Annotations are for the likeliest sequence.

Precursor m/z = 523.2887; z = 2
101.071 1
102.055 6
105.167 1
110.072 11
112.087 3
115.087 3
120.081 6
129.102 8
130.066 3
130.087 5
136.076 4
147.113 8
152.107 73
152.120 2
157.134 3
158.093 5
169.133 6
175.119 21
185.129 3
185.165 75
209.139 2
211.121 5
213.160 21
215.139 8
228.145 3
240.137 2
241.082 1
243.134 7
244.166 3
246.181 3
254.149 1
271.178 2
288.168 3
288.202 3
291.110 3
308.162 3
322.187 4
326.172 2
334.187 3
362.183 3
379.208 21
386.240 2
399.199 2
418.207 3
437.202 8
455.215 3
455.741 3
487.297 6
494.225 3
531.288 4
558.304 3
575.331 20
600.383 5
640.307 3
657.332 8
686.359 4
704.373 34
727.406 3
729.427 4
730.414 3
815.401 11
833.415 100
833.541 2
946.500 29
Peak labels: 175.119 y1 +R; 322.187 y2 +F; 379.208 y3 +G; 575.331 y4 +K(+68.03); 288.168 y4²⁺; 704.373 y5 +E; 833.415 y6 +E; 946.500 y7 +L; 213.160 b2 +VL; 334.187 b5²⁺ +EEK(+68.03); 158.093 y1-NH3; 362.183 y3-NH3; 558.304 y4-NH3; 686.359 y5-H2O; 815.401 y6-H2O; 185.165 a2; 215.139 internal LE-CO; 243.134 internal LE; 254.149 internal K(+68.03)G; 308.162 internal EK(+68.03)-H2O; 326.172 internal EK(+68.03); 437.202 internal EEK(+68.03)-H2O; 455.215 internal EEK(+68.03); 102.055 immonium E; 112.087 immonium R-NH3; 120.081 immonium F
Leading candidate: VLEEK(+68.03)GFR (firm)
Error: +2.3 ppm | Intensity explained: 66% | Protein: Pyrroline-5-carboxylate reductase (proC, P0A9L8) | Position in protein: 242-249 | Organism: Escherichia coli | Neutral mass: 1044.563 Da

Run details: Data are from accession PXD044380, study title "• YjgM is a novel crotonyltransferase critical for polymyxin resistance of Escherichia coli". The sample originates from Escherichia coli. The study asks whether lysine crotonylation occurs in Escherichia coli and how the crotonyltransferase YjgM affects polymyxin resistance through crotonylation of PmrA. Crotonylated peptides were enriched from whole-cell protein digests and analysed by LC-MS/MS. Only one wild-type run is deposited here. Experimental condition: material: whole-cell protein; genotype: wild type; extract: crotonyl-lysine peptide enrichment. Enzyme: trypsin. Fragmentation: HCD; instrument: Q Exactive.